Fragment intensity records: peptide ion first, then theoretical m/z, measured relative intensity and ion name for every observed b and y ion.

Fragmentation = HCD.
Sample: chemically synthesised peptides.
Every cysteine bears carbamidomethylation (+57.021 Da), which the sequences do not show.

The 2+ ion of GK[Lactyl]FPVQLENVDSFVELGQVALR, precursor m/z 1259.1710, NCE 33
175.119 859 = y1
258.145 999 = b2
288.203 233 = y2
359.240 210 = y3
405.213 489 = b3
458.309 147 = y4
502.266 185 = b4
643.389 576 = y6
756.473 352 = y7
885.515 357 = y8
984.584 282 = y9
1131.652 125 = y10
1218.684 543 = y11
1333.711 650 = y12
1546.822 332 = y14
1675.865 423 = y15
1788.949 160 = y16

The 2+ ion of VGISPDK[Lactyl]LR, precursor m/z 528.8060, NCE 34
157.097 135 = b2
175.119 206 = y1
270.181 59 = b3
288.203 89 = y2
350.703 383 = y5^2
357.213 72 = b4
385.208 46 = b7^2
394.219 170 = y6^2
479.272 71 = y8^2
488.319 202 = y3
603.346 131 = y4
700.399 982 = y5
769.409 20 = b7
787.431 999 = y6
900.515 119 = y7
957.536 453 = y8

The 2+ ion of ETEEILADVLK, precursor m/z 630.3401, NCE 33
147.113 166 = y1
231.098 205 = b2
260.197 250 = y2
329.710 19 = y6^2
359.265 173 = y3
360.140 98 = b3
474.292 226 = y4
489.183 61 = b4
545.329 603 = y5
602.267 24 = b5
658.413 999 = y6
771.497 479 = y7
786.388 9 = b7
900.540 324 = y8
1029.583 252 = y9
1130.630 26 = y10

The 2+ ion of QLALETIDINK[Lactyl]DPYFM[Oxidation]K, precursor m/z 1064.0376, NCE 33
147.113 391 = y1
242.150 549 = b2
294.148 197 = y2
313.187 632 = b3
441.217 175 = y3
701.333 999 = y5
816.360 195 = y6
1358.630 181 = y10

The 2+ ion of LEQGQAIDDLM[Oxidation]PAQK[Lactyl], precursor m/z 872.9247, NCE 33
219.134 434 = y1
243.134 102 = b2
347.193 447 = y2
371.193 142 = b3
418.230 210 = y3
515.282 999 = y4
627.310 159 = b6
740.394 87 = b7
970.448 148 = b9

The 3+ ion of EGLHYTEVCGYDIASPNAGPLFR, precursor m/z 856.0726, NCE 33
175.119 235 = y1
187.071 11 = b2
295.176 10 = y5^2
300.155 35 = b3
322.187 36 = y2
436.243 207 = y8^2
437.214 96 = b4
465.222 15 = b8^2
479.759 26 = y9^2
532.324 101 = y4
545.237 27 = b9^2
573.748 32 = b10^2
589.346 174 = y5
600.278 124 = b5
655.280 14 = b11^2
660.383 145 = y6
701.325 59 = b6
712.793 80 = b12^2
774.426 155 = y7
830.368 230 = b7
871.478 999 = y8
929.436 360 = b8
958.510 722 = y9
1029.548 728 = y10
1089.467 157 = b9
1142.632 88 = y11
1146.488 187 = b10
1257.659 147 = y12
1309.552 64 = b11
1424.579 355 = b12
1477.743 14 = y14
1537.663 36 = b13
1695.732 15 = b15

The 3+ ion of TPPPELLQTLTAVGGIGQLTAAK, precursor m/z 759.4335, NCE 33
145.097 21 = y3^2
147.113 91 = y1
199.108 122 = b2
218.150 71 = y2
289.187 95 = y3
296.160 20 = b3
316.192 15 = y6^2
390.235 187 = y4
503.319 100 = y5
522.256 21 = b5
631.377 65 = y6
635.340 94 = b6
688.399 478 = y7
748.424 175 = b7
801.483 99 = y8
858.504 376 = y9
876.483 332 = b8
915.526 999 = y10
977.530 303 = b9
1014.594 259 = y11
1085.631 122 = y12
1090.614 79 = b10
1186.679 172 = y13
1191.662 108 = b11
1262.699 121 = b12
1361.767 18 = b13
1475.810 20 = b15